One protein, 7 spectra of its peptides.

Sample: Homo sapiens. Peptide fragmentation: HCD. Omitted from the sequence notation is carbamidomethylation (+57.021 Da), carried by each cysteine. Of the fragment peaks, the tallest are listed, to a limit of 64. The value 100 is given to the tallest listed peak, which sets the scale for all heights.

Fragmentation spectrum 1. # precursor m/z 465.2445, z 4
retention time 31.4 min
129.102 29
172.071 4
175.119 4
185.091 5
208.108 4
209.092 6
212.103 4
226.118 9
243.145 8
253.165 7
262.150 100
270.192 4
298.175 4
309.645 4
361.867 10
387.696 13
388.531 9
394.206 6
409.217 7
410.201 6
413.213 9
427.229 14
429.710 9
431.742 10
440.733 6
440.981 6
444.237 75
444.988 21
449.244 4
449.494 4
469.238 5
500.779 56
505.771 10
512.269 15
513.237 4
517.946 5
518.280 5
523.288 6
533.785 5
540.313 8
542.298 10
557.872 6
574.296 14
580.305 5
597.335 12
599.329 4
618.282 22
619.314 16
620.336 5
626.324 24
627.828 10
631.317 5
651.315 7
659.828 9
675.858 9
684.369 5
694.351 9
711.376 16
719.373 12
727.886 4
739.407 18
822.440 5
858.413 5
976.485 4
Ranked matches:
  KNPSLGNM(ox)ILRPGSDSR (confidence 99%)
Peak identities:
* 175.12 = y1
* 262.15 = y2
* 618.28 = y6
* 309.65 = y6++
* 387.70 = y7++
* 444.24 = y8++
* 500.78 = y9++
* 574.30 = y10++
* 631.32 = y11++
* 659.83 = y12++
* 243.15 = b2
* 427.23 = b4
* 540.31 = b5
* 597.34 = b6
* 711.38 = b7
* 858.41 = b8
* 429.71 = b8++
* 542.30 = y10-CH4SO++
* 627.83 = y12-CH4SO++
* 651.32 = y12-NH3++
* 226.12 = b2-NH3
* 409.22 = b4-H2O
* 410.20 = b4-NH3
* 523.29 = b5-NH3
* 580.31 = b6-NH3
* 694.35 = b7-NH3
* 533.79 = b10-H2O++
* 449.24 = p-CH4SO++++
* 172.07 = internal GN
* 185.09 = internal PS
* 212.10 = internal NP
* 270.19 = internal LR
* 298.18 = internal PSL
* 469.24 = internal PSLGN
* 449.49 = p-CH4SO++++ isotope

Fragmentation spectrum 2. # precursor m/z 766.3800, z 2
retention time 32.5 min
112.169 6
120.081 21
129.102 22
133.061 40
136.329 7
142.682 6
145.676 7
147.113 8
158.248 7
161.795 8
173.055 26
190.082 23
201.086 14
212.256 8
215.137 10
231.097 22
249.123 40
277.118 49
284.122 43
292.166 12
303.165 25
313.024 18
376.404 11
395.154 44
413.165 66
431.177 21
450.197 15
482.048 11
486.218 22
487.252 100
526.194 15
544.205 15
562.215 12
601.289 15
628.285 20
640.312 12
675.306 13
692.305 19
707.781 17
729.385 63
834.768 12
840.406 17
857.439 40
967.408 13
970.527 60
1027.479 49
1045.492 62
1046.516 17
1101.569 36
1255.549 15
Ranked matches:
  EATEMLQKNPSLGN (confidence 90%)
Peak identities:
* 133.06 = y1
* 190.08 = y2
* 303.17 = y3
* 487.25 = y5
* 601.29 = y6
* 729.39 = y7
* 857.44 = y8
* 970.53 = y9
* 1101.57 = y10
* 201.09 = b2
* 431.18 = b4
* 562.22 = b5
* 675.31 = b6
* 1045.49 = b9
* 173.06 = y2-NH3
* 284.12 = b3-H2O
* 413.17 = b4-H2O
* 544.21 = b5-H2O
* 1027.48 = b9-H2O
* 231.10 = internal TE

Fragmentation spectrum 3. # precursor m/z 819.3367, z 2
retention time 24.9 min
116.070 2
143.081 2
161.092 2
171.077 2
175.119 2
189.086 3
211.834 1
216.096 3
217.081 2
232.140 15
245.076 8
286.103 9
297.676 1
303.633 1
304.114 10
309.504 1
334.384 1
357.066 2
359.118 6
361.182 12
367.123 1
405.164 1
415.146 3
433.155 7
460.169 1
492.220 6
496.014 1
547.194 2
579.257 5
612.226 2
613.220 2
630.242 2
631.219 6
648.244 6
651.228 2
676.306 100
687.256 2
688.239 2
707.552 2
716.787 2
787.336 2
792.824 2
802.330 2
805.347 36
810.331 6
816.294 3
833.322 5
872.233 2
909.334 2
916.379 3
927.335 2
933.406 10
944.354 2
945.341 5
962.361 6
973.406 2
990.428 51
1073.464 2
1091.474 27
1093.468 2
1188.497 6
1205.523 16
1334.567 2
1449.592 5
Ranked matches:
  STDENTGQEPSMEGR (confidence 99%)
Peak identities:
* 175.12 = y1
* 232.14 = y2
* 361.18 = y3
* 492.22 = y4
* 579.26 = y5
* 676.31 = y6
* 805.35 = y7
* 933.41 = y8
* 990.43 = y9
* 1091.47 = y10
* 1205.52 = y11
* 1334.57 = y12
* 1449.59 = y13
* 189.09 = b2
* 304.11 = b3
* 433.16 = b4
* 547.19 = b5
* 648.24 = b6
* 833.32 = b8
* 962.36 = b9
* 787.34 = y7-H2O
* 916.38 = y8-NH3
* 973.41 = y9-NH3
* 1073.46 = y10-H2O
* 1188.50 = y11-NH3
* 716.79 = y13-NH3++
* 171.08 = b2-H2O
* 286.10 = b3-H2O
* 415.15 = b4-H2O
* 630.24 = b6-H2O
* 631.22 = b6-NH3
* 687.26 = b7-H2O
* 688.24 = b7-NH3
* 816.29 = b8-NH3
* 944.35 = b9-H2O
* 945.34 = b9-NH3
* 161.09 = a2
* 810.33 = p-H2O++
* 216.10 = internal NT
* 217.08 = internal TD
* 245.08 = internal DE
* 359.12 = internal DEN
* 460.17 = internal TDEN

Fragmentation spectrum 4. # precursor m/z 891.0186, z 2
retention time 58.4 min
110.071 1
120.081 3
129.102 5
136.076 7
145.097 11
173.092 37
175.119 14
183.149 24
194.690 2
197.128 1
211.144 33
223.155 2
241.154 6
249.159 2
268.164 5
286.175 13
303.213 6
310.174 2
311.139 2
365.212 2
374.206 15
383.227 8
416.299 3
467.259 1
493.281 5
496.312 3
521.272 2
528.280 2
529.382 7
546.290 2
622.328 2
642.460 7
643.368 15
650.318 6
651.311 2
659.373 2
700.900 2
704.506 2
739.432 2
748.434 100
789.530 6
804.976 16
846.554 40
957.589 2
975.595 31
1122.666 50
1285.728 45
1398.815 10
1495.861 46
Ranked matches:
  TALPLYFEGFLLIKR (confidence 99%)
Peak identities:
* 175.12 = y1
* 303.21 = y2
* 416.30 = y3
* 529.38 = y4
* 642.46 = y5
* 789.53 = y6
* 846.55 = y7
* 975.60 = y8
* 1122.67 = y9
* 1285.73 = y10
* 643.37 = y10++
* 1398.82 = y11
* 1495.86 = y12
* 748.43 = y12++
* 804.98 = y13++
* 173.09 = b2
* 286.18 = b3
* 383.23 = b4
* 496.31 = b5
* 659.37 = b6
* 957.59 = y8-H2O
* 739.43 = y12-H2O++
* 268.16 = b3-H2O
* 365.21 = b4-H2O
* 145.10 = a2
* 183.15 = internal LP-CO
* 211.14 = internal LP
* 311.14 = internal YF
* 374.21 = internal PLY
* 521.27 = internal PLYF
* 650.32 = internal PLYFE
* 120.08 = immonium F
* 136.08 = immonium Y

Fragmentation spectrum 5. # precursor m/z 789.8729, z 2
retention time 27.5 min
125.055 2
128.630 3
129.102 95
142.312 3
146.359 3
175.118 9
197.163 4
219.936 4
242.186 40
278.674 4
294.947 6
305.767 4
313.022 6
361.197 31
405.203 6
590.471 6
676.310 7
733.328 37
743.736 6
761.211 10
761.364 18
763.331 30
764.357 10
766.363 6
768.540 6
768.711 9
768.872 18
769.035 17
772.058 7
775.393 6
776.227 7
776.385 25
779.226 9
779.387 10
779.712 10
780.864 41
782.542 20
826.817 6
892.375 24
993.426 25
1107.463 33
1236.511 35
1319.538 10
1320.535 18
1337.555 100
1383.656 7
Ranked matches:
  LKTENTESGEEWR (confidence 99%)
Peak identities:
* 175.12 = y1
* 361.20 = y2
* 676.31 = y5
* 763.33 = y6
* 892.38 = y7
* 993.43 = y8
* 1107.46 = y9
* 1236.51 = y10
* 1337.56 = y11
* 733.33 = y12++
* 242.19 = b2
* 1319.54 = y11-H2O
* 1320.54 = y11-NH3
* 780.86 = p-H2O++

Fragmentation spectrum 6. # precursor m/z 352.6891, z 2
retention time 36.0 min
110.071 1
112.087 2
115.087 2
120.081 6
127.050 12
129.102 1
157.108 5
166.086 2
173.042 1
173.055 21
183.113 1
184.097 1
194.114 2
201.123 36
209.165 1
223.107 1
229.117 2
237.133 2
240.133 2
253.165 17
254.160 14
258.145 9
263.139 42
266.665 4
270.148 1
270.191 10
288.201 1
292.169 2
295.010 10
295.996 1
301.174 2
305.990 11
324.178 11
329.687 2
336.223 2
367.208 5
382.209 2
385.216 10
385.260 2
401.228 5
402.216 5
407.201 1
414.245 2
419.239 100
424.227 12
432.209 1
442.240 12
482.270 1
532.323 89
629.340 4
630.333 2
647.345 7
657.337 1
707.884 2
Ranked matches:
  GN(deam)LRPF (confidence 98%)
Peak identities:
* 166.09 = y1
* 263.14 = y2
* 419.24 = y3
* 532.32 = y4
* 266.67 = y4++
* 647.35 = y5
* 324.18 = y5++
* 173.06 = b2
* 442.24 = b4
* 270.15 = b5++
* 401.23 = y3-H2O
* 402.22 = y3-NH3
* 424.23 = b4-H2O
* 258.15 = a3
* 414.25 = a4
* 201.12 = internal N(deam)L-CO
* 229.12 = internal N(deam)L
* 254.16 = internal RP
* 270.19 = internal LR
* 385.22 = internal N(deam)LR
* 482.27 = internal N(deam)LRP
* 112.09 = immonium R-NH3
* 120.08 = immonium F

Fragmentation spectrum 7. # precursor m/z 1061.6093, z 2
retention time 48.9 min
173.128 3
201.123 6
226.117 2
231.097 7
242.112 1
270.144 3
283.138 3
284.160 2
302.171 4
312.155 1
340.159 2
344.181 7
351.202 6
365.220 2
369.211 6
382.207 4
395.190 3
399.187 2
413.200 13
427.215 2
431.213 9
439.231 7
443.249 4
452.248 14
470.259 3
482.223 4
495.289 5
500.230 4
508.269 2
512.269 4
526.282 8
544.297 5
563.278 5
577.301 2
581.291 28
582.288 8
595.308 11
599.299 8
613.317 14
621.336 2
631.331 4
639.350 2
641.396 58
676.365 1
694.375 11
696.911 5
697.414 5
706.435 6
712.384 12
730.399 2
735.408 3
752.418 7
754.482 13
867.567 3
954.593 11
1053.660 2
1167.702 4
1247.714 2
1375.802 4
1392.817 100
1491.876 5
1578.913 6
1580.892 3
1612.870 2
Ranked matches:
  TVTELSVPQNVSLLPGQVIK (confidence 99%)
Peak identities:
* 641.40 = y6
* 754.48 = y7
* 867.57 = y8
* 954.59 = y9
* 1053.66 = y10
* 1167.70 = y11
* 1392.82 = y13
* 696.91 = y13++
* 1491.88 = y14
* 1578.91 = y15
* 201.12 = b2
* 302.17 = b3
* 431.21 = b4
* 544.30 = b5
* 631.33 = b6
* 730.40 = b7
* 1375.80 = y13-NH3
* 284.16 = b3-H2O
* 413.20 = b4-H2O
* 526.28 = b5-H2O
* 613.32 = b6-H2O
* 712.38 = b7-H2O
* 173.13 = a2
* 226.12 = internal PQ
* 231.10 = internal TE
* 283.14 = internal PGQ
* 340.16 = internal PQN
* 344.18 = internal TEL
* 382.21 = internal PGQV
* 439.23 = internal VPQN
* 443.25 = internal VTEL
* 495.29 = internal PGQVI
* 697.41 = y13++ isotope

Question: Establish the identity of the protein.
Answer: Signal-transducing adaptor protein 1 (STAP1, Q9ULZ2).

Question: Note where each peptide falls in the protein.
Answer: TALPLYFEGFLLIKR (22-36), LKTENTESGEEWR (101-113), TVTELSVPQNVSLLPGQVIK (118-137), EATEMLQKNPSLGN (186-199), KNPSLGNMILRPGSDSR (193-209), GNLRPF (262-267), STDENTGQEPSMEGR (270-284).

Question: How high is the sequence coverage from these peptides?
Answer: 93/295 residues (32%).